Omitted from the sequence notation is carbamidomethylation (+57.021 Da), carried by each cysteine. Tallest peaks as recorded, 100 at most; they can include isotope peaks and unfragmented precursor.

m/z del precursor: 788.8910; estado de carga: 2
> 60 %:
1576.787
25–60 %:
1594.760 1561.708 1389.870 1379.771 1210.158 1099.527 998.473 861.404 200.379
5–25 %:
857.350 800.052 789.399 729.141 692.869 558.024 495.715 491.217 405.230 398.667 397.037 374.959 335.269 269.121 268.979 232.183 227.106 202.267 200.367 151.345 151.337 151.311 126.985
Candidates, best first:
1. KTTFTHGDSAAQGQK (0.60)
2. something else (0.40)
Peaks accounted for:
491.22: y10-NH3++
861.40: y9
998.47: y10
1099.53: y11

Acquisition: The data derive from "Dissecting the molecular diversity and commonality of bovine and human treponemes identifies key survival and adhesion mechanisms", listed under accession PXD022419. Experimental condition: organism: Treponema phagedenis; material: cell pellet. Digestion protease: trypsin. The instrument used was Q Exactive.